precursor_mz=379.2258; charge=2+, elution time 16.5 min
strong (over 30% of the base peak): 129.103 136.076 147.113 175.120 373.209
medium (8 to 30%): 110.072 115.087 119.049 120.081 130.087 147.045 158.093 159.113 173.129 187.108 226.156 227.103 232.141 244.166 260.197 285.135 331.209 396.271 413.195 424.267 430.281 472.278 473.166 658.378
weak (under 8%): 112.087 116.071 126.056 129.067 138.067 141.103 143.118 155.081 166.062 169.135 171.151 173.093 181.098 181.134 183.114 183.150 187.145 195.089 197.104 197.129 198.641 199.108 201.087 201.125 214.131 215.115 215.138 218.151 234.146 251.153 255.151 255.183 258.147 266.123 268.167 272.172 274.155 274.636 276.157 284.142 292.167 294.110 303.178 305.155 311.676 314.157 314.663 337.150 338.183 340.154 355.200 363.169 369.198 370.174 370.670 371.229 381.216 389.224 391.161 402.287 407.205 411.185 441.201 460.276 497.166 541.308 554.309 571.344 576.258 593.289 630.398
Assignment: VSVVPEK (very strong)
Modified residues: none; Molecular formula: C34H60N8O11; Calculated mass: 756.4382 Da; Precursor error: -1.5 ppm; Bond coverage: 6 of 6; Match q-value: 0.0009
Fragment matches: 129.103 y1-H2O, 130.087 y1-NH3, 147.113 y1, 159.113 a2, 187.108 b2, 258.147 y2-H2O, 268.167 b3-H2O, 276.157 y2, 355.200 y3-H2O, 373.209 y3, 472.278 y4, 571.344 y5, 658.378 y6
Likely also present: FHQYQVVGR [z=3] - 175.120 y1, 232.141 y2, 285.135 b2, 331.209 y3, 413.195 b3, 430.281 y4, 576.258 b4

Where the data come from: Enzyme: trypsin. For these spectra the fragmentation method was HCD.